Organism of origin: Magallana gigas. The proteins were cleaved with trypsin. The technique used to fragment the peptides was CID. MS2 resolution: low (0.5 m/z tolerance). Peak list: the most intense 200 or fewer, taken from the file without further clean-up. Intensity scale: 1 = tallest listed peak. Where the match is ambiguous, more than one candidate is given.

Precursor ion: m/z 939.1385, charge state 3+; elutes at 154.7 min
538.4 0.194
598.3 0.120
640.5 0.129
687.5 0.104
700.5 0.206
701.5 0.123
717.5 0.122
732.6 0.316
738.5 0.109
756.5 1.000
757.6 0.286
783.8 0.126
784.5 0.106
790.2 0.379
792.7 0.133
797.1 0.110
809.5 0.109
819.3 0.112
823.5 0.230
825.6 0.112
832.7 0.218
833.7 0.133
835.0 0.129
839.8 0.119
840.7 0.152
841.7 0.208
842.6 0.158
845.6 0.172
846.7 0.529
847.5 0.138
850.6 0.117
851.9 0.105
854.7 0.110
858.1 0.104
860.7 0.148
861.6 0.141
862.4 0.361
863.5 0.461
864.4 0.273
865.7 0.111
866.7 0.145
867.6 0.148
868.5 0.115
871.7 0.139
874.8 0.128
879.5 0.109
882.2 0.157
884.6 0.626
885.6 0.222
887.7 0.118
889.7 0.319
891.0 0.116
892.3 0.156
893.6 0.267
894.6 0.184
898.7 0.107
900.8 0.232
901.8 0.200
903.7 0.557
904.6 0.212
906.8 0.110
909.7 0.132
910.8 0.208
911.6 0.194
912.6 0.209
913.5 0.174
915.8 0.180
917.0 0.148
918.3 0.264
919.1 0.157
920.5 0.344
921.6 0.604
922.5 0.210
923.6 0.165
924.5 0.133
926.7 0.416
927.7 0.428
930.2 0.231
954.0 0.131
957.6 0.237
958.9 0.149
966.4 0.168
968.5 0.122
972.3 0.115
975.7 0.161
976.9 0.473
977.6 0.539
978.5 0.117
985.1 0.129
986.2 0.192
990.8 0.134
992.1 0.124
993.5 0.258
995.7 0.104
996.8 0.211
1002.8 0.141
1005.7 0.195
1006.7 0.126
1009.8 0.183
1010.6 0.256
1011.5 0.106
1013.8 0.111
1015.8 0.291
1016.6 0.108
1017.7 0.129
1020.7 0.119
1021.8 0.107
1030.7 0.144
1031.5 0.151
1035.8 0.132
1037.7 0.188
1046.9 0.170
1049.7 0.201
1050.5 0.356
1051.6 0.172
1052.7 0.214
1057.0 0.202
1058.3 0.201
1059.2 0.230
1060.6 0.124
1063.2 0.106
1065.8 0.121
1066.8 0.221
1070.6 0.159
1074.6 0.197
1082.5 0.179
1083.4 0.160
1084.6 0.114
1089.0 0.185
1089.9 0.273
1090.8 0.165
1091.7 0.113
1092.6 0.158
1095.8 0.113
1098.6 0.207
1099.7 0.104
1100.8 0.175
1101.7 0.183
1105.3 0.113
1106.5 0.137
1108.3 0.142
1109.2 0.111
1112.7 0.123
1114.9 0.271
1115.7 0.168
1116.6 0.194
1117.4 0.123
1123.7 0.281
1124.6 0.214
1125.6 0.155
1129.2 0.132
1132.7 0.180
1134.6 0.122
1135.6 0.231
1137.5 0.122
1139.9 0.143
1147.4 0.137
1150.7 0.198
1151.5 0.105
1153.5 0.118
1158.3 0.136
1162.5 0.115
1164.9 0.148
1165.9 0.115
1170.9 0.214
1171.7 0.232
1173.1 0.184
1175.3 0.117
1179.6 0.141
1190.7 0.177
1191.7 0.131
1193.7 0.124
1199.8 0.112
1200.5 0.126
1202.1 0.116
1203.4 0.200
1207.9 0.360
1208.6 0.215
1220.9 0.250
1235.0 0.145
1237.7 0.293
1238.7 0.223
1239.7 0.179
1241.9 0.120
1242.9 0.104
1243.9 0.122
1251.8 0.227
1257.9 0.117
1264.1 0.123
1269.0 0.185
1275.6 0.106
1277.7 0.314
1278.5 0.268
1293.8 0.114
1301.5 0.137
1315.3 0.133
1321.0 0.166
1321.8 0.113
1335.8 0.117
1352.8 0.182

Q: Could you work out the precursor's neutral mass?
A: Using (m/z − 1.00728) × 3, the mass is 2814.394 Da.

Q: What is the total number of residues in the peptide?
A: Residue count: 24.

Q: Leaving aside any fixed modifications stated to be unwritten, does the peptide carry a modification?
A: No reportable modification.

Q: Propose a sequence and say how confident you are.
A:
- NFPLDLYFLNDPSYTMQPLQASLK - high, 99%

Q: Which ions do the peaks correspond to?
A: y7 at 756.5, y8 at 884.6, y16^2 at 903.7, y17^2 at 976.9, b7 at 863.5, y14^2 at 790.2, y13^2 at 732.6, y22^2 at 1277.7, b10 at 1237.7, y7 13C at 757.6, b9 at 1123.7, b7 13C at 864.4, b8 at 1010.6, b10 13C at 1238.7, y8 13C at 885.6, b9 13C at 1124.6, y10 at 1116.6, b8 13C at 1011.5

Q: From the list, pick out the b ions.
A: b7, b8, b9 and b10.

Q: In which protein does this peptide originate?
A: Integrin beta (A0A8W8ML54), residues 121 to 144 (other genes whose proteins hold it: 2).